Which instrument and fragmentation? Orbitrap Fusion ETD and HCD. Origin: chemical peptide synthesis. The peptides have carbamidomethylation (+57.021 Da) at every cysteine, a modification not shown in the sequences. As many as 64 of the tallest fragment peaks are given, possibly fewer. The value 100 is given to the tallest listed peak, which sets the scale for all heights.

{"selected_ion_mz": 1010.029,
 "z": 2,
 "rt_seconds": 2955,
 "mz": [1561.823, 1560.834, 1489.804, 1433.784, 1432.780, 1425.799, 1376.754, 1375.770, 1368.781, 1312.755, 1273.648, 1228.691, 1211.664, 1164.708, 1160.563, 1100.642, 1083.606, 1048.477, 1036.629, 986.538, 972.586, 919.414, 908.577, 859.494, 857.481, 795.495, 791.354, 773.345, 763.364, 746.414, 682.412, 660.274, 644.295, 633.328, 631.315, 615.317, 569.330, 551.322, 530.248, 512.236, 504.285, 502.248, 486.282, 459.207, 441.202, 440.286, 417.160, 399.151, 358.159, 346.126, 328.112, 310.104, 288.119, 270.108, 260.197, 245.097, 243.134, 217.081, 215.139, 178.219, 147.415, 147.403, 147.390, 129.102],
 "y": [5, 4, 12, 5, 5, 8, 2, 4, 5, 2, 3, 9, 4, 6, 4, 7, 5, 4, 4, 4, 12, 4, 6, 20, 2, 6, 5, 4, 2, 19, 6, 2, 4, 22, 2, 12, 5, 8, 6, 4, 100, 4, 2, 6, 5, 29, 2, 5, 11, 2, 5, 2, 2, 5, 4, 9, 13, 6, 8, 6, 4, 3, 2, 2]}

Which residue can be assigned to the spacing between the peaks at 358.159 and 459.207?
The step is 101.048; threonine (T) has residue mass 101.048 and matches it.

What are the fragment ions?
| m/z | ion |
|---|---|
| 260.197 | y2 +LK |
| 504.285 | y4 +PM[+15.9949] |
| 633.328 | y5 +E |
| 746.414 | y6 +L |
| 859.494 | y7 +L |
| 972.586 | y8 +L |
| 1100.642 | y9 +Q |
| 1228.691 | y10 +Q |
| 1375.770 | y11 +F |
| 1432.780 | y12 +G |
| 1489.804 | y13 +G |
| 1560.834 | y14 +A |
| 243.134 | b2 +LE |
| 358.159 | b3 +D |
| 459.207 | b4 +T |
| 530.248 | b5 +A |
| 644.295 | b7 +GG |
| 791.354 | b8 +F |
| 919.414 | b9 +Q |
| 1160.563 | b11 +QL |
| 1273.648 | b12 +L |
| 129.102 | y1-H2O |
| 440.286 | y4-CH4SO |
| 569.330 | y5-CH4SO |
| 615.317 | y5-H2O |
| 682.412 | y6-CH4SO |
| 795.495 | y7-CH4SO |
| 908.577 | y8-CH4SO |
| 1036.629 | y9-CH4SO |
| 1083.606 | y9-NH3 |
| 1164.708 | y10-CH4SO |
| 1211.664 | y10-NH3 |
| 1368.781 | y12-CH4SO |
| 1425.799 | y13-CH4SO |
| 441.202 | b4-H2O |
| 512.236 | b5-H2O |
| 773.345 | b8-H2O |
| 215.139 | a2 |
| 502.248 | a5 |
| 763.364 | a8 |
| 217.081 | DT internal |
| 245.097 | PM[+15.9949] internal |
| 270.108 | DTA-H2O internal |
| 288.119 | DTA internal |
| 328.112 | EDT-H2O internal |
| 346.126 | EDT internal |
| 417.160 | EDTA internal |
| 1376.754 | y11 iso1 |
| 1433.784 | y12 iso1 |
| 1561.823 | y14 iso1 |

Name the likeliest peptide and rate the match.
{"LEDTAGGFQQLLLEPM[+15.9949]LK": 0.99}

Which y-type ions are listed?
y2, y4, y5, y6, y7, y8, y9, y10, y11, y12, y13 and y14.

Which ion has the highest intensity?
For m/z 504.285, the assignment is y4: the last 4 residues (PMLK), charge 1+.

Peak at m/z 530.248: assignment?
The annotation at m/z 530.248 is b5, which stands for the first 5 residues (LEDTA), charge 1+.

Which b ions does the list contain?
b2, b3, b4, b5, b7, b8, b9, b11 and b12.